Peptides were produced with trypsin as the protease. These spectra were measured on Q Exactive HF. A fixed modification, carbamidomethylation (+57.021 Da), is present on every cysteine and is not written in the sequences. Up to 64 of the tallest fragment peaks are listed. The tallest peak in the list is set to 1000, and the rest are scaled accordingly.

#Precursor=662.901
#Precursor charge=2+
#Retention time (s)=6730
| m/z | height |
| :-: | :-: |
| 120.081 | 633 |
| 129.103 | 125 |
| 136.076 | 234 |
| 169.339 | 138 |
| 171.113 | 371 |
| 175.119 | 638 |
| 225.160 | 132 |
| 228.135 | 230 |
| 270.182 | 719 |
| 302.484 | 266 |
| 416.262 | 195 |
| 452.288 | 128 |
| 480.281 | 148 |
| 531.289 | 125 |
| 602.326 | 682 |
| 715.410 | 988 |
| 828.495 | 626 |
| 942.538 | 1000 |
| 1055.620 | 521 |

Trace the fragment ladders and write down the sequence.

The 2+ precursor ion, m/z 662.901, has neutral mass 1323.787 Da.

y series, C-terminal end first, starting from the mass of water plus a proton (19.018):
y1 175.119: +156.101 = R
y3 416.262: +241.143 = possibly L/I + Q
y4 531.289: +115.027 = D
y5 602.326: +71.037 = A
y6 715.410: +113.084 = L/I
y7 828.495: +113.085 = L/I
y8 942.538: +114.043 = N
y9 1055.620: +113.082 = L/I
What remains between the final y ion and the whole peptide (MH+)? 269.17 = possibly L/I + R

With a proton (1.007) as the starting point, the b ladder from the N-terminus reads:
b2 171.113: +170.106 = possibly A + V, or G + L/I
b3 270.182: +99.069 = V

Result: {170.106}VLNLLAD{241.143}R, incomplete where a mass is shown. I and L are not distinguished.

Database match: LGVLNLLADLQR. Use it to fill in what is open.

170.106 = LG (calculated 170.106)
241.143 = LQ (calculated 241.143)
Its calculated mass is 1323.787 Da, and the precursor gives 1323.787.

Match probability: 99%
Identified fragments:
* 171.113 = b2
* 175.119 = y1
* 228.135 = int. LN
* 270.182 = b3
* 416.262 = y3
* 480.281 = b5-NH3
* 531.289 = y4
* 602.326 = y5
* 715.410 = y6
* 828.495 = y7
* 942.538 = y8
* 1055.620 = y9